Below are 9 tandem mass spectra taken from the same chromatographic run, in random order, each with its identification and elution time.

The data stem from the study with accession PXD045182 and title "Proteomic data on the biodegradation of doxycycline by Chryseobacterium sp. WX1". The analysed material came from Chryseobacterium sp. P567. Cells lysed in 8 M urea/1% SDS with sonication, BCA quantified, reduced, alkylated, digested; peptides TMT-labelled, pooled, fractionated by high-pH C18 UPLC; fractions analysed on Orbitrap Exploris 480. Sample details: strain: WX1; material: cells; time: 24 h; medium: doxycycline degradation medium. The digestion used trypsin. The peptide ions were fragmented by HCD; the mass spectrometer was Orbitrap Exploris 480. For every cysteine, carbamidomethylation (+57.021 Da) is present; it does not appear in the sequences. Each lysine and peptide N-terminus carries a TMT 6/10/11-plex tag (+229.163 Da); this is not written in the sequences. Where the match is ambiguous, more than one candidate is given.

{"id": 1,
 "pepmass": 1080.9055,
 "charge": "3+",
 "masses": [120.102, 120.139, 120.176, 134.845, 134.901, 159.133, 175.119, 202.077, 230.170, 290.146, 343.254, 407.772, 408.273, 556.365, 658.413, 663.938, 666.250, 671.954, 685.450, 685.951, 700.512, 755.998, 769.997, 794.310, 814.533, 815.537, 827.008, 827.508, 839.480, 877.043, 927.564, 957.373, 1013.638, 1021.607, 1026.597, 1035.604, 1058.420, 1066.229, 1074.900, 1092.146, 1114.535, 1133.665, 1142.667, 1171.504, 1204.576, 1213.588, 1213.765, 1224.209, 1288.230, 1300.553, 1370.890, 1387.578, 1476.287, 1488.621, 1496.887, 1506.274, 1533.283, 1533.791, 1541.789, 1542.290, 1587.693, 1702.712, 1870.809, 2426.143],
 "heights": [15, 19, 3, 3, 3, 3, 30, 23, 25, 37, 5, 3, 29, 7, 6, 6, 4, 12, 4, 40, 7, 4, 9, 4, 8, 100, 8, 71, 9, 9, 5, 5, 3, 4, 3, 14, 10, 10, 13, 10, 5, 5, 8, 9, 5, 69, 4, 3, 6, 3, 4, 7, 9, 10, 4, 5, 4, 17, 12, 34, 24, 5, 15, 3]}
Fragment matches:
175.119  y1
290.146  y2
666.250  y5
794.310  y6
957.373  y7
1058.420  y8
1171.504  y9
1300.553  y10
1387.578  y11
1488.621  y12
1587.693  y13
1702.712  y14
1870.809  y16
1114.535  y17++
1213.588  y19++
343.254  b1
700.512  b2
815.537  b3
408.273  b3++
1013.638  b5
1370.890  b6
685.951  b6++
769.997  b8++
827.508  b9++
877.043  b10++
927.564  b11++
1035.604  b13++
1092.146  b14++
1142.667  b15++
1224.209  b16++
1288.230  b17++
1476.287  b20++
1533.791  b21++
1204.576  y19-H2O++
1026.597  b13-H2O++
1133.665  b15-H2O++
1074.900  p-H2O+++
556.365  int(PTK)
839.480  int(PTKPAD)
230.170  whole tag
Call: LKDPTKPADVTSEITYQTCDDR [very strong, 99%]
RT: 28.9 min

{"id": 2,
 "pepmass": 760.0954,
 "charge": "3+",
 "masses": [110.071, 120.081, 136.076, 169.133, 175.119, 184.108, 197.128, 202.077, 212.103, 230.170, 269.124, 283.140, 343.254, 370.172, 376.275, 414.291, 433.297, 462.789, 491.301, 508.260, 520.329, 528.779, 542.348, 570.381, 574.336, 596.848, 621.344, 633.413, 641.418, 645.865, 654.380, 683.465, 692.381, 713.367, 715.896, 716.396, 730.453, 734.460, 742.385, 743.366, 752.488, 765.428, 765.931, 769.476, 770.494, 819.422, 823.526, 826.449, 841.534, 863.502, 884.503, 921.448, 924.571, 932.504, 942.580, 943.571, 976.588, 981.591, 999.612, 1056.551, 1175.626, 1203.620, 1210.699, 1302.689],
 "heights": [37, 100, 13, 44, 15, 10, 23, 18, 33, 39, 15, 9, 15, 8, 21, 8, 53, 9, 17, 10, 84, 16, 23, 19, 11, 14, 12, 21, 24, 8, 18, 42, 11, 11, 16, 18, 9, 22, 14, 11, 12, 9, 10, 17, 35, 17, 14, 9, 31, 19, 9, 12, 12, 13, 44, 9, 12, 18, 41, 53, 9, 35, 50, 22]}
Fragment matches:
376.275  y1
433.297  y2
520.329  y3
633.413  y4
734.460  y5
863.502  y6
976.588  y7
343.254  b1
414.291  b2
542.348  b3
641.418  b4
769.476  b5
884.503  b6
1056.551  b8
1203.620  b9
1302.689  b10
1175.626  a9
120.081  immonium F
230.170  whole tag
Call: IAQVQDDGFVIETLSGK [very strong, 99%]
RT: 41.9 min

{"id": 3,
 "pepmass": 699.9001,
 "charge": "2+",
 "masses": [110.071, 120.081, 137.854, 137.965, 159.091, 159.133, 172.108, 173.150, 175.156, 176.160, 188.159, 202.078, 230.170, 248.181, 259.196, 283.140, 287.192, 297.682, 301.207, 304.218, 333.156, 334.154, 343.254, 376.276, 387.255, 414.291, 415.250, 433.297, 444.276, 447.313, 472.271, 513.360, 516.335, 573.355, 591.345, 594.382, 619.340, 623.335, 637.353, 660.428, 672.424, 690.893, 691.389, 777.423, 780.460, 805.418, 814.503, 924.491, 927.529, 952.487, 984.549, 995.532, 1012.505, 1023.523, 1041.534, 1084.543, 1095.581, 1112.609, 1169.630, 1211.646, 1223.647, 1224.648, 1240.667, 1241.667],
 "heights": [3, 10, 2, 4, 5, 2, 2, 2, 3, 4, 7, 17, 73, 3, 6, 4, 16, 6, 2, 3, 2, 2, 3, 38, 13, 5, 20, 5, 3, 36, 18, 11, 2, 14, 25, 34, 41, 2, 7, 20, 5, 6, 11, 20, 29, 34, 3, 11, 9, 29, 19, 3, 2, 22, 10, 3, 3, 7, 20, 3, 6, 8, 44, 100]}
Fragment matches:
376.276  y1
447.313  y2
594.382  y3
780.460  y4
927.529  y5
984.549  y6
1112.609  y7
287.192  b1
415.250  b2
472.271  b3
619.340  b4
805.418  b5
952.487  b6
1023.523  b7
1095.581  y7-NH3
259.196  a1
387.255  a2
444.276  a3
591.345  a4
777.423  a5
924.491  a6
995.532  a7
690.893  p-H2O++
691.389  p-NH3++
333.156  int(QGF)
334.154  int(FW)
120.081  immonium F
159.091  immonium W
230.170  whole tag
Call: GQGFWFAK [very strong, 99%]
RT: 36.8 min

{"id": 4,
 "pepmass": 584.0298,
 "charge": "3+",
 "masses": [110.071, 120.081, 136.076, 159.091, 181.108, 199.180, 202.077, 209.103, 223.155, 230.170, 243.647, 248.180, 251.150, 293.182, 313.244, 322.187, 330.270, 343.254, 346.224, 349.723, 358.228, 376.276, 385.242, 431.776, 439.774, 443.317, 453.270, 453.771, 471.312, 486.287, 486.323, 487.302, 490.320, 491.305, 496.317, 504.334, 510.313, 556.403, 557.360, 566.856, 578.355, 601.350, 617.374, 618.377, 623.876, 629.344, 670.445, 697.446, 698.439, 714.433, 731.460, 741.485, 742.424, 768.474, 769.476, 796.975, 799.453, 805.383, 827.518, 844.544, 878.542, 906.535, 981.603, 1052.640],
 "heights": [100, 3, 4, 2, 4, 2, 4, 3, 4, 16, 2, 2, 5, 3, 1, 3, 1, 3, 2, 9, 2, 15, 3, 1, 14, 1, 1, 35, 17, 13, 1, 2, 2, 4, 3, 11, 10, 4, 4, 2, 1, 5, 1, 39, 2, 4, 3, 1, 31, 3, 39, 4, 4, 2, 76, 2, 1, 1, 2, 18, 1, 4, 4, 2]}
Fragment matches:
376.276  y1
504.334  y2
618.377  y3
731.460  y4
844.544  y5
981.603  y6
491.305  y6++
1052.640  y7
358.228  b2
486.287  b3
698.439  b5
769.476  b6
906.535  b7
453.771  b7++
510.313  b8++
566.856  b9++
623.876  b10++
486.323  y2-H2O
487.302  y2-NH3
601.350  y3-NH3
714.433  y4-NH3
827.518  y5-NH3
670.445  a5
741.485  a6
878.542  a7
578.355  p-NH3+++
181.108  int(AH-CO)
209.103  int(AH)
223.155  int(HL-CO)
251.150  int(HL)
322.187  int(LAH)
110.071  immonium H
230.170  whole tag
Call: GAQVLAHLINQK [very strong, 99%]
RT: 35.2 min

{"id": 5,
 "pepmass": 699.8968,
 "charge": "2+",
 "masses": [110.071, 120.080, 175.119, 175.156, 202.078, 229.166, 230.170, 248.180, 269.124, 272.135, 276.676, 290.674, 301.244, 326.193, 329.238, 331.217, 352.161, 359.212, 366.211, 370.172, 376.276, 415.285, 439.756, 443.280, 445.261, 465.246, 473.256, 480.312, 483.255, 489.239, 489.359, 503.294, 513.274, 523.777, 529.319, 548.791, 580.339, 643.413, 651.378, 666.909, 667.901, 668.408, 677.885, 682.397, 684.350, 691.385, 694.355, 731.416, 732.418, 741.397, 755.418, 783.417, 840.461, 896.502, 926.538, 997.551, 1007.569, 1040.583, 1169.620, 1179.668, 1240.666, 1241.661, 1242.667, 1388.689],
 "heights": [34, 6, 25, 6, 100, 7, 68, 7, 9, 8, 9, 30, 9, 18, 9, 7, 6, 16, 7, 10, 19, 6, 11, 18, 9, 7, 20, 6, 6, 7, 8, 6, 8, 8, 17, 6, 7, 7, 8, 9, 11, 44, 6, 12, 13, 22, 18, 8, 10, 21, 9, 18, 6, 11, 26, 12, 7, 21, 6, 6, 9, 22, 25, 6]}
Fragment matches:
175.119  y1
503.294  y4
926.538  y8
1040.583  y9
359.212  b1
473.256  b2
684.350  b4
783.417  b5
896.502  b6
997.551  b7
272.135  y2-NH3
331.217  a1
445.261  a2
691.385  p-NH3++
230.170  whole tag
Call: ENPNVLTINR [very strong, 99%]
RT: 24.3 min

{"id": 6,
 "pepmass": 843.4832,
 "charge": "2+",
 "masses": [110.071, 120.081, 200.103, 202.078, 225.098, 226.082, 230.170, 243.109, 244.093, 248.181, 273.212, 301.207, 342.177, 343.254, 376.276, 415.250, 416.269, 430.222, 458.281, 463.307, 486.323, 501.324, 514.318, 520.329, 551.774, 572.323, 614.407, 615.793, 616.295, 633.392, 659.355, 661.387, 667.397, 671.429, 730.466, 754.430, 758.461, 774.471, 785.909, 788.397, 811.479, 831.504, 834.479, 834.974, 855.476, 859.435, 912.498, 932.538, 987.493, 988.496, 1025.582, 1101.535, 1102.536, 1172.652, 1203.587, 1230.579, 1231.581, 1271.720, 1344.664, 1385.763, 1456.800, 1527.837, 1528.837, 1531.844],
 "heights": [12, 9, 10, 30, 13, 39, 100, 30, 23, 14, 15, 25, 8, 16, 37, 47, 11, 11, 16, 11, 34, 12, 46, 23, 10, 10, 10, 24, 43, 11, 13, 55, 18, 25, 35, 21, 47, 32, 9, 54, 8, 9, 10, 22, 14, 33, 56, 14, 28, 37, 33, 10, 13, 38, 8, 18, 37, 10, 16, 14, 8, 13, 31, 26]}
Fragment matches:
376.276  y1
463.307  y2
520.329  y3
667.397  y4
754.430  y5
855.476  y6
912.498  y7
1025.582  y8
1172.652  y9
1271.720  y10
1385.763  y11
301.207  b1
415.250  b2
514.318  b3
661.387  b4
774.471  b5
932.538  b7
273.212  a1
486.323  a3
633.392  a4
834.479  p-H2O++
834.974  p-NH3++
120.081  immonium F
230.170  whole tag
Call: ANVFLGTSFGSK [very strong, 99%]
RT: 36.4 min

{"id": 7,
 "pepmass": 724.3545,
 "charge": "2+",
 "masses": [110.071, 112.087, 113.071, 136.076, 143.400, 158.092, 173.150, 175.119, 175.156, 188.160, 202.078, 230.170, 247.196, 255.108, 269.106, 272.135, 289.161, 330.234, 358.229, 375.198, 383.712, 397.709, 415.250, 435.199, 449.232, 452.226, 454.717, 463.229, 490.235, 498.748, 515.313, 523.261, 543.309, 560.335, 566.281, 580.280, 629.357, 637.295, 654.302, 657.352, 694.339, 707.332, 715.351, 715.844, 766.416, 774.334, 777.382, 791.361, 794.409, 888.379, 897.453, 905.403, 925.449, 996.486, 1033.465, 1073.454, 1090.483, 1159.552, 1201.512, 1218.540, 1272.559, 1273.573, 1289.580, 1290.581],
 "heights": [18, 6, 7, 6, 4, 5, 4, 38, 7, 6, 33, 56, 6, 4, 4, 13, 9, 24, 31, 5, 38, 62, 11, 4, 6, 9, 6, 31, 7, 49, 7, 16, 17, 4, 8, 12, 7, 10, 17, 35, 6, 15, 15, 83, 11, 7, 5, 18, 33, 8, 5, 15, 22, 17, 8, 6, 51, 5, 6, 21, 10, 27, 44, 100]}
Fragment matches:
175.119  y1
289.161  y2
452.226  y3
523.261  y4
654.302  y5
791.361  y6
905.403  y7
1033.465  y8
1090.483  y9
358.229  b1
415.250  b2
543.309  b3
657.352  b4
794.409  b5
397.709  b5++
925.449  b6
463.229  b6++
996.486  b7
498.748  b7++
1159.552  b8
580.280  b8++
637.295  b9++
158.092  y1-NH3
272.135  y2-NH3
435.199  y3-NH3
774.334  y6-NH3
888.379  y7-NH3
1073.454  y9-NH3
777.382  b5-NH3
454.717  b6-NH3++
490.235  b7-NH3++
330.234  a1
515.313  a3
629.357  a4
766.416  a5
897.453  a6
715.351  p-H2O++
715.844  p-NH3++
269.106  int(HM)
110.071  immonium H
112.087  immonium R-NH3
136.076  immonium Y
230.170  whole tag
Call: QGQNHMAYNR [very strong, 99%]
RT: 9.3 min

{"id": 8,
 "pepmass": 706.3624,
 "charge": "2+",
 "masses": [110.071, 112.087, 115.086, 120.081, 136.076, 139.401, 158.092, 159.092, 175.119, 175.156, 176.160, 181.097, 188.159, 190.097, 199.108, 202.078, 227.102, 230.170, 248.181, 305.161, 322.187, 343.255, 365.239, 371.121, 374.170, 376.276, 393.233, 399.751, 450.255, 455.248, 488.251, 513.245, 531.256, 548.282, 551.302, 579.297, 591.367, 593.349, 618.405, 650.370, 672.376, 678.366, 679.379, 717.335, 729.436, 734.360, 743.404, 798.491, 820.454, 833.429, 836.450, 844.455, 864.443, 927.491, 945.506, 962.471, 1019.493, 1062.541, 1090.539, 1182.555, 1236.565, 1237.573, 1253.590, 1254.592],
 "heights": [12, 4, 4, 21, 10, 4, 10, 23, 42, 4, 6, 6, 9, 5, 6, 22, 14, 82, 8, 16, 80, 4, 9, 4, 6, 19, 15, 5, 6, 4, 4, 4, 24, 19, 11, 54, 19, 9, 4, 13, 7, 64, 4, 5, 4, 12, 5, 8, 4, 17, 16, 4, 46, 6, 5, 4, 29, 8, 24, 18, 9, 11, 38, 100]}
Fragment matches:
175.119  y1
322.187  y2
548.282  y4
734.360  y5
833.429  y6
962.471  y7
1019.493  y8
393.233  b1
450.255  b2
579.297  b3
678.366  b4
864.443  b5
1090.539  b7
158.092  y1-NH3
305.161  y2-NH3
531.256  y4-NH3
717.335  y5-NH3
365.239  a1
551.302  a3
650.370  a4
836.450  a5
1062.541  a7
199.108  int(PE-CO)
227.102  int(PE)
374.170  int(PEF)
112.087  immonium R-NH3
120.081  immonium F
136.076  immonium Y
159.092  immonium W
230.170  whole tag
Call: YGEVWPEFR [very strong, 99%]
RT: 34.6 min

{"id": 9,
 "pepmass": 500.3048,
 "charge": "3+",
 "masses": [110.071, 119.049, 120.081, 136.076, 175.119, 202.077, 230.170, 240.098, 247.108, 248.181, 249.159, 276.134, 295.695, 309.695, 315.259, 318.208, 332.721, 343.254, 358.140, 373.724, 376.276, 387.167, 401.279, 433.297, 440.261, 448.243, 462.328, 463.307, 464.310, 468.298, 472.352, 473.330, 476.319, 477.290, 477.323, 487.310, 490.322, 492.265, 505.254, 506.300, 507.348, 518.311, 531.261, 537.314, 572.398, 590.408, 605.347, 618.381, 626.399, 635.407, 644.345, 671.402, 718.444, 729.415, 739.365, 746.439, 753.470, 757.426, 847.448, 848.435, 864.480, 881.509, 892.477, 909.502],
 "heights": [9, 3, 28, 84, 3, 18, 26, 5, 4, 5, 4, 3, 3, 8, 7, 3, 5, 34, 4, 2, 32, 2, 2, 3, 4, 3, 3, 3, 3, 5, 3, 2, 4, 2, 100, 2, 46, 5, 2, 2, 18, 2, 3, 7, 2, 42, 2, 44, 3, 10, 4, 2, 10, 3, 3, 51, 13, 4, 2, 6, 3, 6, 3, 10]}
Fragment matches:
376.276  y1
477.323  y2
590.408  y3
753.470  y4
343.254  b1
490.322  b2
618.381  b3
746.439  b4
909.502  b5
572.398  y3-H2O
729.415  b4-NH3
892.477  b5-NH3
315.259  a1
462.328  a2
718.444  a4
881.509  a5
276.134  int(FQ)
120.081  immonium F
136.076  immonium Y
230.170  whole tag
Call: IFQQYITK [very strong, 99%]
RT: 35.7 min